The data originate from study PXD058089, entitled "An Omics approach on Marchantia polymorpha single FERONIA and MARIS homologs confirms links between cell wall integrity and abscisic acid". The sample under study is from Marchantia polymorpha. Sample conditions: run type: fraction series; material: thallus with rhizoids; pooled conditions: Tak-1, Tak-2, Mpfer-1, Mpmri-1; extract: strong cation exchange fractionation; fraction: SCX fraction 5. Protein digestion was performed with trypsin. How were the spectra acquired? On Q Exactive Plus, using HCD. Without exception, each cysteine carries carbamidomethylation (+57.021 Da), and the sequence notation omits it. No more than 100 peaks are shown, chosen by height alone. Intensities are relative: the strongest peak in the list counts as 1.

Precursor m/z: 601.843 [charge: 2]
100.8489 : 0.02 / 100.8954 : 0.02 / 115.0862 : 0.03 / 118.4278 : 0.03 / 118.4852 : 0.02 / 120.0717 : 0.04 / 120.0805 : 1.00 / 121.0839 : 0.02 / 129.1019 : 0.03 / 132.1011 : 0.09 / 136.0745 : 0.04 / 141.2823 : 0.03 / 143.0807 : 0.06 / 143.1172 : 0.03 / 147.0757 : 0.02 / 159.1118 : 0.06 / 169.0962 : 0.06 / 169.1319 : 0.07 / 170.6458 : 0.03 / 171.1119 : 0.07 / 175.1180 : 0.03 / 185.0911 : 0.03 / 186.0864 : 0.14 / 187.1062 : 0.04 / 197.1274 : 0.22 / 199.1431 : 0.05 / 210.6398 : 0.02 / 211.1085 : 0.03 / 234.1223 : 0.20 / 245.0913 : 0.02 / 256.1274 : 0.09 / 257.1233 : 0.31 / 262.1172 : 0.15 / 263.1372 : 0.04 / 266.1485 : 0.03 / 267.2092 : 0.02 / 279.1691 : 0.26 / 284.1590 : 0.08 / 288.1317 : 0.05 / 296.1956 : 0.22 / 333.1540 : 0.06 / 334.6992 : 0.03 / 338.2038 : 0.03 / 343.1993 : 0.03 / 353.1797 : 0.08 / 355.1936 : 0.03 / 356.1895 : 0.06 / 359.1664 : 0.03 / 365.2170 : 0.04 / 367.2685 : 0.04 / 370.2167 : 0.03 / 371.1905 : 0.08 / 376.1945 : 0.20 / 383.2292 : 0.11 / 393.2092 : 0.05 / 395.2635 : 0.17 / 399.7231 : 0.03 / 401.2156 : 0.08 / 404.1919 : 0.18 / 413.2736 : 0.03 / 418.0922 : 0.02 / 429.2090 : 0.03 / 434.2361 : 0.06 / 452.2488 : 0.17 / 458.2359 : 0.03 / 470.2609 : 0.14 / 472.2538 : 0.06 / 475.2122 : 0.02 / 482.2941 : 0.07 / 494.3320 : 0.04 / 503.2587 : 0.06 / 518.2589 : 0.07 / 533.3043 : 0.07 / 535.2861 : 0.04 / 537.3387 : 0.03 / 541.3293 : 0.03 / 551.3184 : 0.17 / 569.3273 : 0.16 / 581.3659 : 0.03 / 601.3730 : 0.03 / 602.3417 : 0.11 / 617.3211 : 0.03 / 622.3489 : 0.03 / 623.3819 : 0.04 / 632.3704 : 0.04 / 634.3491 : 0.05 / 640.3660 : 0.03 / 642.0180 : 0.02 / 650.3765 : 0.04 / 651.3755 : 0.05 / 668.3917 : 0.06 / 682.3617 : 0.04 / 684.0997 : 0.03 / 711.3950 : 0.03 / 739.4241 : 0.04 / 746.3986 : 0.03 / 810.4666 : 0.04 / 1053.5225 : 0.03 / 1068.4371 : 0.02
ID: VSSPVVVAANFL (very strong, 98%)
Modifications: none
Monoisotopic mass: 1201.6707 Da
Intensity explained: 57%
Bonds covered: 9 of 11
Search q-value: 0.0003
Neutral mass: 1201.671 Da
Order not fixed by the main ion series: V1-S2, S3-P4
Explained peaks:
mz,ion
120.0805,immonium F
121.0839,immonium F 13C
132.1011,y1
159.1118,a2
169.0962,b2-H2O
187.1062,b2
256.1274,b3-H2O
257.1233,int AAN
266.1485,int SPV-H2O
279.1691,y2
284.1590,int SPV
296.1956,int PVV
333.1540,int ANF
353.1797,b4-H2O
356.1895,int VAAN
371.1905,b4
383.2292,int SPVV
393.2092,y3
395.2635,int PVVV
404.1919,int AANF
452.2488,b5-H2O
470.2609,b5
518.2589,y5-NH3
535.2861,y5
537.3387,int PVVVAA
541.3293,a6
551.3184,b6-H2O
569.3273,b6
617.3211,y6-NH3
634.3491,y6
650.3765,b7-H2O
668.3917,b7
739.4241,b8
810.4666,b9